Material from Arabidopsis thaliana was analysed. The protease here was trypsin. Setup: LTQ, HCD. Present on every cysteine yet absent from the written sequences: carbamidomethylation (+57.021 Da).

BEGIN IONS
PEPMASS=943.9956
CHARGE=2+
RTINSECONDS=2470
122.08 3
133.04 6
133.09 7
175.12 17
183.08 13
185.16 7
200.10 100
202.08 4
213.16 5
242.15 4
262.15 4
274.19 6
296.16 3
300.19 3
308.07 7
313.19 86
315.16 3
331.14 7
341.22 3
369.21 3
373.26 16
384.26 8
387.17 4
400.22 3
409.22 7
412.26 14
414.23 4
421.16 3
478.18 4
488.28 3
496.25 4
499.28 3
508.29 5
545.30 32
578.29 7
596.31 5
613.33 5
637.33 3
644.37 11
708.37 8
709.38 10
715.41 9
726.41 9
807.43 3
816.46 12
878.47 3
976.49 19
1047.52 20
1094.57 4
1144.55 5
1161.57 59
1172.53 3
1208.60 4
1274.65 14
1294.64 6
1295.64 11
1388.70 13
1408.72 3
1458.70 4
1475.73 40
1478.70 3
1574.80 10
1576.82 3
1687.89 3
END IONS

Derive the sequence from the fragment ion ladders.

The 2+ precursor at m/z 943.9956 corresponds to a neutral mass of 1885.977 Da.

y ladder, read from the C-terminal end, beginning with water plus a proton (19.018):
y1 175.12: +156.10 = R
y2 274.19: +99.07 = V
y3 373.26: +99.07 = V
y4 488.28: +115.02 = D
y5 545.30: +57.02 = G
y6 644.37: +99.07 = V
y7 715.41: +71.04 = A
y8 816.46: +101.05 = T
y9 976.49: +160.03 = C(+57.02)
y10 1047.52: +71.03 = A
y11 1161.57: +114.05 = N
y12 1274.65: +113.08 = L/I
y13 1388.70: +114.05 = N
y14 1475.73: +87.03 = S
y15 1574.80: +99.07 = V
y16 1687.89: +113.09 = L/I
From the final y ion to the full peptide (MH+): 199.09 = tentatively A + Q, order unknown

With a proton (1.007) as the starting point, the b ladder from the N-terminus reads:
b2 200.10: +199.09 = tentatively A + Q, order unknown
b3 313.19: +113.09 = L/I
b4 412.26: +99.07 = V
b6 613.33: +201.07 = tentatively N + S, order unknown
b7 726.41: +113.08 = L/I

Together the steps give <199.09>LVSNLNACTAVGDVVR, with each open stretch written as its mass. I and L are not distinguished.

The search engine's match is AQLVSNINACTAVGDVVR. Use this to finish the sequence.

AQ weighs 199.096, for the gap of 199.09.
Total: 1885.968 Da calculated, 1885.977 Da from the precursor.

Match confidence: high, 99%
Annotated peaks: [(133.04, "imm. C(cam)"), (175.12, "y1"), (183.08, "b2-NH3"), (185.16, "int(LV-CO)"), (200.10, "b2"), (202.08, "int(SN)"), (213.16, "int(LV)"), (242.15, "int(QL)"), (274.19, "y2"), (296.16, "b3-NH3"), (300.19, "int(LVS)"), (313.19, "b3"), (341.22, "int(QLV)"), (373.26, "y3"), (384.26, "a4"), (412.26, "b4"), (414.23, "int(LVSN)"), (488.28, "y4"), (545.30, "y5"), (596.31, "b6-NH3"), (613.33, "b6"), (644.37, "y6"), (715.41, "y7"), (726.41, "b7"), (816.46, "y8"), (976.49, "y9"), (1047.52, "y10"), (1144.55, "y11-NH3"), (1161.57, "y11"), (1274.65, "y12"), (1388.70, "y13"), (1458.70, "y14-NH3"), (1475.73, "y14"), (1574.80, "y15"), (1687.89, "y16")]
Probable second peptide in the scan: AVCM(+15.99)ISNNTAVAEVFSR (2+, m/z 942.95): y2 262.15, b3 331.14, y3 409.22, b4 478.18, y4 508.29, y5 637.33, y6 708.37, y7 807.43, y8 878.47, y12 1294.64